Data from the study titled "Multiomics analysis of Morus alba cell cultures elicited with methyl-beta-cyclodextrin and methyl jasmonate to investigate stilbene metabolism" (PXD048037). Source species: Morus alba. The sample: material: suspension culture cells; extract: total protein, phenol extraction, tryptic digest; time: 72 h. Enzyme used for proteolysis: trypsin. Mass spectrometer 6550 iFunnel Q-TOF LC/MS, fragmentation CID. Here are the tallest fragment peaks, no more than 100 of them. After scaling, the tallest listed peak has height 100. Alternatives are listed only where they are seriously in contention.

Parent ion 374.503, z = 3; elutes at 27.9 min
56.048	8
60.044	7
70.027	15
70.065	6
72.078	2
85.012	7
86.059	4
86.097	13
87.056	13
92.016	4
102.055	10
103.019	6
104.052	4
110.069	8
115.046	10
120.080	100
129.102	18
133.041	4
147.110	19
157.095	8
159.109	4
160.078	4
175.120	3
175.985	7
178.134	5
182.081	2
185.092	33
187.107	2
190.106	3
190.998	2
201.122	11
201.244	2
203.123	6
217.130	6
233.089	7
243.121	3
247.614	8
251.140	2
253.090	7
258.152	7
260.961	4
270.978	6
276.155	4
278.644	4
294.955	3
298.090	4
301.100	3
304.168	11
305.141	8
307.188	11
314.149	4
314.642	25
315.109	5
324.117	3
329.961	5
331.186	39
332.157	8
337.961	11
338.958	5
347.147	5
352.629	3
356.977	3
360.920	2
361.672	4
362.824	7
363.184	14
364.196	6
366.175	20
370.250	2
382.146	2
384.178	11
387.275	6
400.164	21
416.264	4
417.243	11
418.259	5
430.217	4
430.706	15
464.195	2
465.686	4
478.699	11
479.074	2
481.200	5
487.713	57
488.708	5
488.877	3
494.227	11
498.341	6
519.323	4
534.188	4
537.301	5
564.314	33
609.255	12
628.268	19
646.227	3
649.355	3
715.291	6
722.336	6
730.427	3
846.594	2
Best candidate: FDHIDMSEK, probability 99%
Formula: C48H72N12O17S; Explained intensity: 43%; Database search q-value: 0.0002; Protein: Heat shock 70 kDa protein 15 (L484_026175, W9R6E1); Neutral mass: 1120.487 Da
Marked peaks: 147.110 is y_1+ | 276.155 is y_2+ | 363.184 is y_3+ | 494.227 is y_4+ | 247.614 is y_4++ | 609.255 is y_5+ | 722.336 is y_6+ | 361.672 is y_6++ | 487.713 is y_8++ | 400.164 is b_3+ | 628.268 is b_5+ | 314.642 is b_5++ | 129.102 is y_1-H2O+ | 382.146 is b_3-H2O+ | 366.175 is int(DHI) | 481.200 is int(DHID) | 60.044 is immonium S | 86.097 is immonium L/I | 102.055 is immonium E | 104.052 is immonium M | 110.069 is immonium H | 120.080 is immonium F